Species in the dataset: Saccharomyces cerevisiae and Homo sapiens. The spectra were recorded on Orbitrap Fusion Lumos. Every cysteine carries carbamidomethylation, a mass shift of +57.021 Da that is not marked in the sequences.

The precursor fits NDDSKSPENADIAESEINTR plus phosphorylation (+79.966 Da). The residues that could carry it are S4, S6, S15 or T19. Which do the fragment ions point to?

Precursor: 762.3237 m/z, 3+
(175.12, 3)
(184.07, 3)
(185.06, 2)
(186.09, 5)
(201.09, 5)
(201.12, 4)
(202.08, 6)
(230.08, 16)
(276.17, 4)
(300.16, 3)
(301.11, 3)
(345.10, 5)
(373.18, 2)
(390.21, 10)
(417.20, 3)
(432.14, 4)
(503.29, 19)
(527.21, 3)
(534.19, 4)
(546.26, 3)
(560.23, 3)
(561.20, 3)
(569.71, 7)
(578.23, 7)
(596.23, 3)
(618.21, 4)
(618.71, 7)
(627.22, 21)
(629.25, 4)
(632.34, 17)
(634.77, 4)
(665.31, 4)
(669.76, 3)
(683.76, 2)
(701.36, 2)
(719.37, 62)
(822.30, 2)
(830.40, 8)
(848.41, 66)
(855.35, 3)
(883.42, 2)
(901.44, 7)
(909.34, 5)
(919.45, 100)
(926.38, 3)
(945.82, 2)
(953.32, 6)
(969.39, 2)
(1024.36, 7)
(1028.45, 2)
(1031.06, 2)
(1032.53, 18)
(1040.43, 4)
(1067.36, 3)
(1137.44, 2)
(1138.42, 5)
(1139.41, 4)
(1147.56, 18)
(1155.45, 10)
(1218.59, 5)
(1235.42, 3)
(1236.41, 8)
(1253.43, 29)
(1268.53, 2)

b4 at 432.14 and b5 at 560.23 can be matched with the modification on S6, but not with it on S4. With the modification on S6 there is a fit to y6 at 719.37, y7 at 848.41 and y8 at 919.45; with it on S15 there is not. It is S6, and not T19, that fits y6 at 719.37, y7 at 848.41 and y8 at 919.45. site: S6 | peptide: NDDSKS(+79.97)PENADIAESEINTR.

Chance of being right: 0.99
Assignments: y1 at 175.12; internal NA at 186.09; internal AE at 201.09; a2 at 202.08; b2 at 230.08; y2 at 276.17; internal ADI at 300.16; internal NAD at 301.11; b3 at 345.10; y3-NH3 at 373.18; y3 at 390.21; b4 at 432.14; y4 at 503.29; internal PENAD at 527.21; b9^2 at 534.19; b5 at 560.23; b11-H3PO4^2 at 578.23; b11-H2O^2 at 618.21; b11-NH3^2 at 618.71; b11^2 at 627.22; b6-H3PO4 at 629.25; y5 at 632.34; b12-H3PO4^2 at 634.77; b12^2 at 683.76; y6-H2O at 701.36; y6 at 719.37; y7-H2O at 830.40; y7 at 848.41; b8-H3PO4 at 855.35; y8-H2O at 901.44; y8 at 919.45; b8 at 953.32; b9-H3PO4 at 969.39; y18^2 at 1028.45; y9 at 1032.53; b10-H3PO4 at 1040.43; b9 at 1067.36; y10 at 1147.56; b11-H3PO4 at 1155.45; y11 at 1218.59; b11-H2O at 1235.42; b11-NH3 at 1236.41; b11 at 1253.43; b12-H3PO4 at 1268.53